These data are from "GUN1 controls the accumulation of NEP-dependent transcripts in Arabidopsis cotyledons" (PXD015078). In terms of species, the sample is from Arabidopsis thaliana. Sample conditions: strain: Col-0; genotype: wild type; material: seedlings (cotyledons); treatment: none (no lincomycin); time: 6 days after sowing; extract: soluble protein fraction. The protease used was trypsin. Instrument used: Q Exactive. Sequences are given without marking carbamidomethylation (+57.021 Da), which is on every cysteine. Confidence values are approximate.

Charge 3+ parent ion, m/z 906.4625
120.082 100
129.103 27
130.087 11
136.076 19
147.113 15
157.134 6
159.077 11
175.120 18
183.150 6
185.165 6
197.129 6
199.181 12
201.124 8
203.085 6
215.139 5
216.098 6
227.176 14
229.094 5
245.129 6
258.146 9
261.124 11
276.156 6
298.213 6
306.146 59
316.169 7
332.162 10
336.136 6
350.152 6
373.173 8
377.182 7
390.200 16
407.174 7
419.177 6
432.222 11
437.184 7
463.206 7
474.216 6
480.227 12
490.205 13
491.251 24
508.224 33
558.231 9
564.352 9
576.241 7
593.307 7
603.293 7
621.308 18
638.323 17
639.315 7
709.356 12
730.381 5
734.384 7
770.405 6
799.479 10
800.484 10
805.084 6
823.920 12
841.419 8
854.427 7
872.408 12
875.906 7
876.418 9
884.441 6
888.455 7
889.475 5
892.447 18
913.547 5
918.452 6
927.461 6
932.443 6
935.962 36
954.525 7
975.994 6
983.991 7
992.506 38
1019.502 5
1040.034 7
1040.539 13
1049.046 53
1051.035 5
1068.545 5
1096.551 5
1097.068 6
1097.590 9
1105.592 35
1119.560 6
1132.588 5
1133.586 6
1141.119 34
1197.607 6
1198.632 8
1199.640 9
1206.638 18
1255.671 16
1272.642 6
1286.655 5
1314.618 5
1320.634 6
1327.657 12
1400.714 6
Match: TGFMAILLSHYRPSGTIYAFTNEK (fairly confident)
Intensity explained: 70% | Cleavages seen: 17 of 23
Peaks accounted for: 147.113 is y1, 276.156 is y2, 390.200 is y3, 491.251 is y4, 638.323 is y5, 709.356 is y6, 872.408 is y7, 1327.657 is y12, 823.920 is y14(2+), 892.447 is y15(2+), 935.962 is y16(2+), 992.506 is y17(2+), 1049.046 is y18(2+), 1105.592 is y19(2+), 1141.119 is y20(2+), 1206.638 is y21(2+), 159.077 is b2, 306.146 is b3, 437.184 is b4, 508.224 is b5, 621.308 is b6, 734.384 is b7, 1040.539 is b19(2+), 129.103 is y1-18, 130.087 is y1-17, 258.146 is y2-18, 373.173 is y3-17, 474.216 is y4-17, 1068.545 is y9-18, 927.461 is y16-17(2+), 983.991 is y17-17(2+), 1040.034 is y18-18(2+), 1097.068 is y19-17(2+), 1132.588 is y20-17(2+), 1197.607 is y21-18(2+), 419.177 is b4-18, 603.293 is b6-18, 480.227 is a5, 197.129 is internal TI-18, 199.181 is internal IL-28, 201.124 is internal LS, 203.085 is internal MA, 215.139 is internal TI, 216.098 is internal TN, 227.176 is internal IL, 298.213 is internal AIL, 316.169 is internal MAI, 336.136 is internal GFM, 350.152 is internal FMA, 407.174 is internal GFMA, 120.082 is immonium F, 136.076 is immonium Y